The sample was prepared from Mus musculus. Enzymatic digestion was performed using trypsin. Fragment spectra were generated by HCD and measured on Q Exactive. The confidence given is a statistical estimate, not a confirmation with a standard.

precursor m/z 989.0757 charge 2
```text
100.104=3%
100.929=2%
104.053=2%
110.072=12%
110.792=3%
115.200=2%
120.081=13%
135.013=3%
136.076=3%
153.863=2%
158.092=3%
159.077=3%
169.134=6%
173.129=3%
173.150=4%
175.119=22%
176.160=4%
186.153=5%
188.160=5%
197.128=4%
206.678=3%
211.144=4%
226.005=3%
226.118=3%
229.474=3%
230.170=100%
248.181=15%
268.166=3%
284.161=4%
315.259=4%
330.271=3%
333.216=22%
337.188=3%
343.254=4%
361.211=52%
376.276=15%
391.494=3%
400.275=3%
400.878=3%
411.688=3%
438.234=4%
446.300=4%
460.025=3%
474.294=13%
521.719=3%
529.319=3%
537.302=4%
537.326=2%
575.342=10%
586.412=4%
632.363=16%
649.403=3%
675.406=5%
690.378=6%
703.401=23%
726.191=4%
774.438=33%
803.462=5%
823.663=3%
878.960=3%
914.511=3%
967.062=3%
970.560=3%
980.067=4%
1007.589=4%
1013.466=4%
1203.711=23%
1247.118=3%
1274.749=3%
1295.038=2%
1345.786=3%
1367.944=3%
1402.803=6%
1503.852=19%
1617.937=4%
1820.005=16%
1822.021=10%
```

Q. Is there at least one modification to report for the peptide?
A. Yes, this peptide carries a TMT 6/10/11-plex tag on the N-terminus.

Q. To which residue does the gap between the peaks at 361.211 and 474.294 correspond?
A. Observed 113.083, residue mass 113.084, matched to leucine or isoleucine (L/I).

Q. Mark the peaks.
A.
y1 175.12
y5 649.40
y9 1007.59
y11 1203.71
y12 1274.75
y13 1345.79
y14 1402.80
y15 1503.85
b1 361.21
b2 474.29
b3 575.34
b4 632.36
b5 703.40
b6 774.44
b8 970.56
y1-NH3 158.09
a1 333.22
a2 446.30
a5 675.41
precursor-H2O(2+) 980.07
internal TG 159.08
internal PV-CO 169.13
internal PV 197.13
internal APV 268.17
internal PVS 284.16
immonium M 104.05
immonium F 120.08
intact tag 230.17

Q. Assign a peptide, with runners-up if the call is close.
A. [+229.1629]-MITGAAPVSATVLTFLR, probability 0.99

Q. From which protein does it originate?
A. Long-chain-fatty-acid--CoA ligase 1 (Acsl1, P41216), residues 432 to 448.